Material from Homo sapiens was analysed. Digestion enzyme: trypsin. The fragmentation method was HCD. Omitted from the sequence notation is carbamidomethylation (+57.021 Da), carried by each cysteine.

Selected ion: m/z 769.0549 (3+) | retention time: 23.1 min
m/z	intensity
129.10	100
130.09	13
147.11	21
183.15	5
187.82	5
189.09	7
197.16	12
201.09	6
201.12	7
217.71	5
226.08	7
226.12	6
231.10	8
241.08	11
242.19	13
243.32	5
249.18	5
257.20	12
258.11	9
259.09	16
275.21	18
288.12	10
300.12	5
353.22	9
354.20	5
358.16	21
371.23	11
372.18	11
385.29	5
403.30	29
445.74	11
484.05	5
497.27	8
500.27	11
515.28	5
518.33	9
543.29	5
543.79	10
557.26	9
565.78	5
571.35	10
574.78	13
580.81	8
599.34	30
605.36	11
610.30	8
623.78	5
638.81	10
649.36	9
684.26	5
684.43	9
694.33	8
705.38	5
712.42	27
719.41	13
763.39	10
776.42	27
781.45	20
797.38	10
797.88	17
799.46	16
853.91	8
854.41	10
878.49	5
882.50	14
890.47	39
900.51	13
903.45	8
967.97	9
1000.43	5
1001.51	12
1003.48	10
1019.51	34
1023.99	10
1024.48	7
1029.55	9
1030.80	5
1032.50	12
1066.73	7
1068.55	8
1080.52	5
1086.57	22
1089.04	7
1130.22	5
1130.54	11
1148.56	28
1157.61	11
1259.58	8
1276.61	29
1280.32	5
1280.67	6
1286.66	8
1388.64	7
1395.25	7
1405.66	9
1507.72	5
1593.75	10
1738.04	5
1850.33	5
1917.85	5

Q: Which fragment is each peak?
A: 147.11 [y1 +K], 275.21 [y2 +K], 403.30 [y3 +K], 518.33 [y4 +D], 605.36 [y5 +S], 719.41 [y6 +N], 776.42 [y7 +G], 890.47 [y8 +N], 445.74 [y8^2+], 1019.51 [y9 +E], 1148.56 [y10 +E], 574.78 [y10^2+], 610.30 [y11^2+ +A], 1276.61 [y12 +G], 638.81 [y12^2+], 1405.66 [y13 +E], 1593.75 [y15 +ST], 797.38 [y15^2+], 853.91 [y16^2+ +L], 903.45 [y17^2+ +V], 967.97 [y18^2+ +E], 1032.50 [y19^2+ +E], 1089.04 [y20^2+ +L], 242.19 [b2 +KL], 371.23 [b3 +E], 500.27 [b4 +E], 599.34 [b5 +V], 712.42 [b6 +L], 799.46 [b7 +S], 900.51 [b8 +T], 1029.55 [b9 +E], 515.28 [b9^2+], 1086.57 [b10 +G], 543.79 [b10^2+], 1157.61 [b11 +A], 1286.66 [b12 +E], 129.10 [y1-18], 130.09 [y1-17], 257.20 [y2-18], 385.29 [y3-18], 1001.51 [y9-18], 1130.54 [y10-18], 565.78 [y10-18^2+], 1259.58 [y12-17], 1388.64 [y13-17], 694.33 [y13-18^2+], 1023.99 [y19-17^2+], 1080.52 [y20-17^2+], 353.22 [b3-18], 354.20 [b3-17], 781.45 [b7-18], 882.50 [b8-18], 1068.55 [b10-18], 571.35 [a5], 684.43 [a6], 763.39 [precursor-17^3+], 189.09 [internal ST], 201.09 [internal AE], 201.12 [internal LS], 231.10 [internal TE], 241.08 [internal EE-18], 258.11 [internal EGA], 259.09 [internal EE], 288.12 [internal TEG], 358.16 [internal EEV], 372.18 [internal LEE], 797.88 [y15^2+ isotope], 854.41 [y16^2+ isotope]

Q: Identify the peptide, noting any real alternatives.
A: {"KLEEVLSTEGAEENGNSDKKK": "99%"}